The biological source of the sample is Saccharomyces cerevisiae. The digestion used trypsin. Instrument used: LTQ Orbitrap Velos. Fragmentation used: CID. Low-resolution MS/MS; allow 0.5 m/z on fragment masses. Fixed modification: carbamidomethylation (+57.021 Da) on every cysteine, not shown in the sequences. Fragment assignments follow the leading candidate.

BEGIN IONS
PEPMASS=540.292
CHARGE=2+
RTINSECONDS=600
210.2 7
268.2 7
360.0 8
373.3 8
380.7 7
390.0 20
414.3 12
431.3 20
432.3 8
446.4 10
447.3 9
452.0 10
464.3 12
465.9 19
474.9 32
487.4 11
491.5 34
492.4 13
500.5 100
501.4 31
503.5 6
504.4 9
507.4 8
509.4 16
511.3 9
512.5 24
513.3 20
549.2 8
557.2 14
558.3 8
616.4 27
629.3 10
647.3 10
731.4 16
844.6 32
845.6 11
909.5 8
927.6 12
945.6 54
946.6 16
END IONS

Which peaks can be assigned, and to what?
mz,ion
210.2,y2
373.3,y3
446.4,b4-H2O
464.3,b4
487.4,y4
616.4,y5
731.4,y6
844.6,y7
845.6,y7 iso1
909.5,b8-H2O
927.6,b8
945.6,y8
946.6,y8 iso1

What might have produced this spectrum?
- K(+6)TLDENYGK(+6) | 0.99

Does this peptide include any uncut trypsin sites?
No.

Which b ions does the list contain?
b4 and b8.